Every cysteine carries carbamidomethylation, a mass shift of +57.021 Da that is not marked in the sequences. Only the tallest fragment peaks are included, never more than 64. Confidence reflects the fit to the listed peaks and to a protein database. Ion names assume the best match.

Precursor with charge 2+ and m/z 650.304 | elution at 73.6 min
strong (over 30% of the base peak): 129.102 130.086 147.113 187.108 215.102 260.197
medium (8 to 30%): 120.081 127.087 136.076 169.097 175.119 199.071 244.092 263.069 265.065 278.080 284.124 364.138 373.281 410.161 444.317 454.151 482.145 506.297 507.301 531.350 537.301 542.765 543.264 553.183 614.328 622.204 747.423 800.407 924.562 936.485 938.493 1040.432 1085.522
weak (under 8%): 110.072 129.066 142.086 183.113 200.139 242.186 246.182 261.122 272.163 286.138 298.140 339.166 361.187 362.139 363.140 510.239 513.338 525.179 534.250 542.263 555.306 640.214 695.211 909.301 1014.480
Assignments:
ion	m/z
y1+	147.113
y2+	260.197
y3+	373.281
y4+	444.317
y5+	531.350
y7+	747.423
b2+	215.102
b3+	286.138
b5+	482.145
b6+	553.183
b7+	640.214
y1-H2O+	129.102
y1-NH3+	130.086
y2-H2O+	242.186
y5-H2O+	513.338
y11-H2O++	534.250
b7-H2O+	622.204
a2+	187.108
a5+	454.151
AG internal	129.066
Candidate sequences:
1) DVAGDASESALLK plus an aluminium ion in place of three protons (+23.958 Da), site not determined, highly likely
Protein: Sodium/potassium-transporting ATPase subunit alpha-3 (Atp1a3, Q6PIC6)
Protein's organism: Mus musculus
Measured neutral mass: 1298.593 Da

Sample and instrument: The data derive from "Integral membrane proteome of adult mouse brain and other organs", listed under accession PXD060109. Material from Mus musculus was analysed. The sample: genotype: wild type; material: forebrain; extract: integral membrane fraction (carbonate-extracted); time: adult. The proteins had been digested by trypsin.